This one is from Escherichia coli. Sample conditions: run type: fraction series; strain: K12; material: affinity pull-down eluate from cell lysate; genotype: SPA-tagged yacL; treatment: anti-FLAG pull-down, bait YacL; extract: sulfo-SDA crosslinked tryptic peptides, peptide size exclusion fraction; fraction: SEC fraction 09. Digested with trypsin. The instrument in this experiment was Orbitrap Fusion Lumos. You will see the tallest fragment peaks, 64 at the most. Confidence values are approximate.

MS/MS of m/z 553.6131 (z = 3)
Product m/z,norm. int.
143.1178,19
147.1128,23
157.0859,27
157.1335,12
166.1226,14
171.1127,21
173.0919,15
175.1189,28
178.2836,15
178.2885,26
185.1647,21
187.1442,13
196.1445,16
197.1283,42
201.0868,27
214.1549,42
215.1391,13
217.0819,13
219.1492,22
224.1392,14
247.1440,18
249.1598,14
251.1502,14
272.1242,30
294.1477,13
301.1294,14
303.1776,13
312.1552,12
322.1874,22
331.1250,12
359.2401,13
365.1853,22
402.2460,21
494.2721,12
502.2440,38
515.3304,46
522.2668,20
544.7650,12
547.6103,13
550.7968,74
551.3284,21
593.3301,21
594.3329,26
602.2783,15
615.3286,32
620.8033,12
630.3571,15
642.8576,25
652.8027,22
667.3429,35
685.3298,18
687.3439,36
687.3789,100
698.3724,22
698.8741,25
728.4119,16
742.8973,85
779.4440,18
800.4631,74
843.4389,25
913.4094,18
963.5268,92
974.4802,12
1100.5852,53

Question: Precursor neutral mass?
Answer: The m/z less the proton mass (1.00728), all multiplied by 3, is 1657.817 Da.

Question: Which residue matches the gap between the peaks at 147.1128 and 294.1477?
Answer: Taking the difference yields 147.0349, in agreement with methionine (M) with oxidation, residue mass 147.0354.

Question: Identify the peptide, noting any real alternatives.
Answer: QLLTDNMDILHAM[Oxidation]K
Chance of being right: 0.99

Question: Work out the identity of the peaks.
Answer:
147.1128: y1
214.1549: a2
224.1392: b2-H2O
294.1477: y2
322.1874: int. LHA
331.1250: int. TDN
365.1853: y3
502.2440: y4
544.7650: y9++
547.6103: prec-H2O+++
551.3284: y5-CH4SO
602.2783: y10++
615.3286: y5
620.8033: y11-CH4SO++
652.8027: y11++
667.3429: b6-H2O
728.4119: y6
779.4440: y7-CH4SO
843.4389: y7
913.4094: b8-H2O
974.4802: y8

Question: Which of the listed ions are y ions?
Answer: y1, y2, y3, y4, y5, y6, y7, y8, y9, y10 and y11.